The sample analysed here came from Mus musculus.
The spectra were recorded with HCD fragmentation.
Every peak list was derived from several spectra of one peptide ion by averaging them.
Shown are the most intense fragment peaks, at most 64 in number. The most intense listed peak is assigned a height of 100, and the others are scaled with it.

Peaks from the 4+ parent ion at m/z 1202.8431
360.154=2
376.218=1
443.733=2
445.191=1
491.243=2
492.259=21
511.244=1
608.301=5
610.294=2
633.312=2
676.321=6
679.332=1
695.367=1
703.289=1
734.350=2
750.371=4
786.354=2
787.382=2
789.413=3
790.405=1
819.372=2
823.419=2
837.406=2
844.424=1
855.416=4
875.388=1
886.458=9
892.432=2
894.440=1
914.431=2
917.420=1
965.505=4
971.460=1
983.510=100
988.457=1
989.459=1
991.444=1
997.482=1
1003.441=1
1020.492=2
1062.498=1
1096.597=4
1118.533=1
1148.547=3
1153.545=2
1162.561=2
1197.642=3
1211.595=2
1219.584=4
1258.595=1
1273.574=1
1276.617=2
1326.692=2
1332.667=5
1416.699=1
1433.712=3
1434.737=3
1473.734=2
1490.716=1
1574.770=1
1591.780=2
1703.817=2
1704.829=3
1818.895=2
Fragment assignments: 376.22 [y4]; 443.73 [y9 2+]; 445.19 [int. TLDD]; 491.24 [y5]; 492.26 [y10 2+]; 511.24 [int. PLGQD]; 608.30 [int. PPLGQD]; 610.29 [b12 2+]; 633.31 [b6]; 676.32 [y7]; 787.38 [b16-H2O 2+]; 789.41 [y8]; 790.41 [y8 isotope]; 844.42 [b17-NH3 2+]; 886.46 [y9]; 892.43 [b9]; 965.51 [y10-H2O]; 983.51 [y10]; 1020.49 [b10]; 1062.50 [b21 2+]; 1096.60 [y11]; 1148.55 [b11]; 1153.55 [b23-NH3 2+]; 1197.64 [y12]; 1211.60 [b24 2+]; 1219.58 [b12]; 1326.69 [y13]; 1332.67 [b13]; 1416.70 [b14-NH3]; 1433.71 [b14]; 1434.74 [b14 isotope]; 1473.73 [y14]; 1490.72 [b15]; 1574.77 [b16-NH3]; 1591.78 [b16]; 1703.82 [y16]; 1704.83 [y16 isotope]; 1818.90 [b18]
Best candidate: GHMPPLTSAQQALTGTINSSMQAVQAAQATLDDFETLPPLGQDAASK
Certainty: confident
Modified residues: none | Calculated mass: 4807.3433 Da | Bonds covered: 23 of 46 | Taxon: Mus musculus | Residues the ladder does not order: G1-L6, T7-A9, I17-N18, S19-M21, Q22-V24, Q25-L31, G41-Q42, A44-K47